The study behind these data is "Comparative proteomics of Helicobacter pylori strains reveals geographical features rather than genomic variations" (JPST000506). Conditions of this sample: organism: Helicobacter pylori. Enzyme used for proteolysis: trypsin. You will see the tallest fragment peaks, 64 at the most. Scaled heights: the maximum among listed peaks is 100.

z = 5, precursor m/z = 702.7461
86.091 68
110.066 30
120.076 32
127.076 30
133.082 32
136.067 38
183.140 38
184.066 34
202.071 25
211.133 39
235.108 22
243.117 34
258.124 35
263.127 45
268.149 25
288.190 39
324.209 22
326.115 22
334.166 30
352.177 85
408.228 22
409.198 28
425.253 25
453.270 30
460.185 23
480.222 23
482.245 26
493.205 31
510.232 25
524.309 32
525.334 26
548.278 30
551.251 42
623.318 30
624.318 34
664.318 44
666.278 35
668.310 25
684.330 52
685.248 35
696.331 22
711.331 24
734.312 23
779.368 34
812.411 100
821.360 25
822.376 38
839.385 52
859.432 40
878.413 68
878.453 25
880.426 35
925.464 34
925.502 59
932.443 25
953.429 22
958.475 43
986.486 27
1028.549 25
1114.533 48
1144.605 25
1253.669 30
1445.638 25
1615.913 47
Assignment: APH[+57.0215]FLESFQNYAPLLEVNEASGLLQC[+57.0215]VHLR
Assignment confidence: long shot, 25%
Competing matches: -
Neutral mass: 3508.694 Da
Labelled peaks:
y6 812.41
y7 925.50
y11 1253.67
b5 623.32
b8 986.49
b9 1114.53
b11^2+ 696.33
y3-NH3 408.23
y5-NH3^2+ 334.17
b12-NH3 1445.64
a8 958.48